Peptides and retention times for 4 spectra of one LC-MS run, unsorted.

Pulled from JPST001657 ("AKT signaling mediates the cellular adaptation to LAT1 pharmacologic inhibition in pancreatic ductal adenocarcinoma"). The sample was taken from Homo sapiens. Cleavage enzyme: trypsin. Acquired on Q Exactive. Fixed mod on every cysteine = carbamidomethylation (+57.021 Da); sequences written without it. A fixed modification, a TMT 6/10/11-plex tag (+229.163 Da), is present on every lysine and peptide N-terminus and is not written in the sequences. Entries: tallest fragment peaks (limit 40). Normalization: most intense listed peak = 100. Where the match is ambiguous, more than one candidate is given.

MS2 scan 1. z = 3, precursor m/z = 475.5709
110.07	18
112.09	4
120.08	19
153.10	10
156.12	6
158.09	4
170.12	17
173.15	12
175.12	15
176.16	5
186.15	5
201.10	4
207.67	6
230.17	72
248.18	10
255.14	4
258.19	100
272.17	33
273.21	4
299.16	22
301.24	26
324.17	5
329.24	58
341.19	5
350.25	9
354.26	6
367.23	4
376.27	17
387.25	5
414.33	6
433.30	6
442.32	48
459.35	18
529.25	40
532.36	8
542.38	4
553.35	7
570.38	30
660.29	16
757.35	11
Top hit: VIQPMGMS[+79.9663]PR
Assignment confidence: 0.99
What each peak is:
110.07	18	none
112.09	4	imm R-NH3
120.08	19	none
153.10	10	none
156.12	6	none
158.09	4	y_1-NH3
170.12	17	none
173.15	12	none
175.12	15	y_1
176.16	5	none
186.15	5	none
201.10	4	none
207.67	6	none
230.17	72	tag ion
248.18	10	none
255.14	4	y_2-NH3
258.19	100	none
272.17	33	y_2
273.21	4	none
299.16	22	none
301.24	26	a_1
324.17	5	none
329.24	58	b_1
341.19	5	y_3-H3PO4
350.25	9	none
354.26	6	none
367.23	4	none
376.27	17	none
387.25	5	none
414.33	6	a_2
433.30	6	none
442.32	48	b_2
459.35	18	none
529.25	40	y_5-H3PO4
532.36	8	none
542.38	4	a_3
553.35	7	b_3-NH3
570.38	30	b_3
660.29	16	y_6-H3PO4
757.35	11	y_7-H3PO4
Retention time: 65.7 min

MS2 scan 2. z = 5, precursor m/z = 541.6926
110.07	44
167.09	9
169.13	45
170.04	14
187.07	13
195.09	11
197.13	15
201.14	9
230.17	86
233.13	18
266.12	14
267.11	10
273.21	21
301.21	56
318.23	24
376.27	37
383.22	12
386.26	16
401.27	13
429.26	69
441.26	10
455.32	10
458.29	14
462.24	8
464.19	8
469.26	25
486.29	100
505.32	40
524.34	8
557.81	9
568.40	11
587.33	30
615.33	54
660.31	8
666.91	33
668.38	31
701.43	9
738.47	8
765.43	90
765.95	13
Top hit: AQGEPVAGHES[+79.9663]PKIPYEK
Assignment confidence: 0.99
What each peak is:
110.07	44	imm H
167.09	9	int GH-CO
169.13	45	int PV-CO
170.04	14	none
187.07	13	int GE
195.09	11	int GH
197.13	15	int PV
201.14	9	none
230.17	86	tag ion
233.13	18	none
266.12	14	int AGH
267.11	10	int HE
273.21	21	a_1
301.21	56	b_1
318.23	24	none
376.27	37	y_1
383.22	12	y_4²⁺
386.26	16	none
401.27	13	a_2
429.26	69	b_2
441.26	10	none
455.32	10	int PK
458.29	14	a_3
462.24	8	int PVAGH
464.19	8	none
469.26	25	b_3-NH3
486.29	100	b_3
505.32	40	y_2
524.34	8	none
557.81	9	none
568.40	11	int PKI
587.33	30	a_4
615.33	54	b_4
660.31	8	none
666.91	33	y_7²⁺
668.38	31	y_3
701.43	9	y_8-H3PO4²⁺
738.47	8	none
765.43	90	y_4
765.95	13	y_9-H3PO4²⁺
Retention time: 58.2 min

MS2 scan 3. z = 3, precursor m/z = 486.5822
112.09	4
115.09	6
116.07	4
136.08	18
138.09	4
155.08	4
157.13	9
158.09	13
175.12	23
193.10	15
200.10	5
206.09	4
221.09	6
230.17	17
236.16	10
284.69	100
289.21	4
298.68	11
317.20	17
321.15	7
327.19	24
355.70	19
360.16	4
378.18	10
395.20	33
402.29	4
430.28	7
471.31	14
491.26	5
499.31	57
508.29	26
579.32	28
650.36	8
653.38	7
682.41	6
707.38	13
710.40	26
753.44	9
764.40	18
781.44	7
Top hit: SLS[+79.9663]PGGAALGYR
Assignment confidence: 0.99
What each peak is:
112.09	4	imm R-NH3
115.09	6	none
116.07	4	none
136.08	18	imm Y
138.09	4	none
155.08	4	int PG
157.13	9	none
158.09	13	y_1-NH3
175.12	23	y_1
193.10	15	int GY-CO
200.10	5	int GAA
206.09	4	none
221.09	6	int GY
230.17	17	tag ion
236.16	10	none
284.69	100	none
289.21	4	a_1
298.68	11	none
317.20	17	b_1
321.15	7	y_2-NH3
327.19	24	none
355.70	19	none
360.16	4	none
378.18	10	y_3-NH3
395.20	33	y_3
402.29	4	a_2
430.28	7	b_2
471.31	14	none
491.26	5	y_4-NH3
499.31	57	b_3-H3PO4
508.29	26	y_4
579.32	28	y_5
650.36	8	y_6
653.38	7	b_5-H3PO4
682.41	6	none
707.38	13	y_7
710.40	26	b_6-H3PO4
753.44	9	none
764.40	18	y_8
781.44	7	b_7-H3PO4
Retention time: 63.5 min

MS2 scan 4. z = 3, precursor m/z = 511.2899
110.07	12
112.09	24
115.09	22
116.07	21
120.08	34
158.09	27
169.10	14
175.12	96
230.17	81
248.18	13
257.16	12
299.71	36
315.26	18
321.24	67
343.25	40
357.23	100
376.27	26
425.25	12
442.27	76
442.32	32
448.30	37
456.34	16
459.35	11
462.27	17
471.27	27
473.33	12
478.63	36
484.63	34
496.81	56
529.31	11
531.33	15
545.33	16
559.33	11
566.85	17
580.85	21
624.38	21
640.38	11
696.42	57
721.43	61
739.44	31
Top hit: LVRDPLS[+79.9663]PAVR
Assignment confidence: 0.99
What each peak is:
110.07	12	none
112.09	24	imm R-NH3
115.09	22	none
116.07	21	none
120.08	34	none
158.09	27	y_1-NH3
169.10	14	int PA
175.12	96	y_1
230.17	81	tag ion
248.18	13	none
257.16	12	y_2-NH3
299.71	36	b_3²⁺
315.26	18	a_1
321.24	67	none
343.25	40	b_1
357.23	100	b_4²⁺
376.27	26	none
425.25	12	y_4-NH3
442.27	76	y_4
442.32	32	b_2
448.30	37	none
456.34	16	none
459.35	11	none
462.27	17	none
471.27	27	none
473.33	12	none
478.63	36	prec-H3PO4³⁺
484.63	34	none
496.81	56	b_7-H3PO4²⁺
529.31	11	none
531.33	15	none
545.33	16	b_8-H3PO4²⁺
559.33	11	none
566.85	17	none
580.85	21	b_9-H3PO4²⁺
624.38	21	y_6-H3PO4
640.38	11	none
696.42	57	b_4-NH3
721.43	61	y_7-H3PO4
739.44	31	none
Retention time: 69.8 min